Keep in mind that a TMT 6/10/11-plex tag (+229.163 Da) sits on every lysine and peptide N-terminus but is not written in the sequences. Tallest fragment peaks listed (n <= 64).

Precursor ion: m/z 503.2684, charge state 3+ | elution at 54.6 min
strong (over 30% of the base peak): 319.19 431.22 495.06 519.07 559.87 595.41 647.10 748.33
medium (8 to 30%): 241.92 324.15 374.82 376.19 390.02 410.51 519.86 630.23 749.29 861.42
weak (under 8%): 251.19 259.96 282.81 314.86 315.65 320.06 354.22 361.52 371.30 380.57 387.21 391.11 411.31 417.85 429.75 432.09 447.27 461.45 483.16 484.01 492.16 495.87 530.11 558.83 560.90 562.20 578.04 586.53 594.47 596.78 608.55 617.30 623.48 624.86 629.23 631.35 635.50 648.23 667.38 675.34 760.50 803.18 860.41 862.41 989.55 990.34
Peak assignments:
259.96 → y5++
319.19 → y3
324.15 → y6++
374.82 → b4++
380.57 → y7++
390.02 → y4
391.11 → y4 isotope
431.22 → b5++
495.06 → b6++
519.07 → y5
559.87 → b7++
595.41 → b8++
630.23 → y6-NH3
631.35 → y6-NH3 isotope
647.10 → y6
648.23 → y6 isotope
667.38 → b10++
748.33 → b4
749.29 → b4 isotope
861.42 → b5
862.41 → b5 isotope
989.55 → b6
What it could be:
* FEEILQEAGSR, very strong
PTMs: only the fixed ones
Elemental formula: C63[13C]4H107N16[15N]O22
Precursor error: -3.1 ppm
Intensity explained: 76%
Organism: Homo sapiens
Precursor neutral mass: 1506.783 Da
Stretches of unproven order: F1-I4, G9-S10

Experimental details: Organism(s): Homo sapiens. Recorded for this sample: material: nuclear lysate; extract: streptavidin enrichment of biotin-tagged chromatin proteins. Enzymatic digestion was performed using trypsin. Recorded with CID fragmentation (instrument: LTQ Orbitrap). Fragment m/z values are accurate only to about 0.5.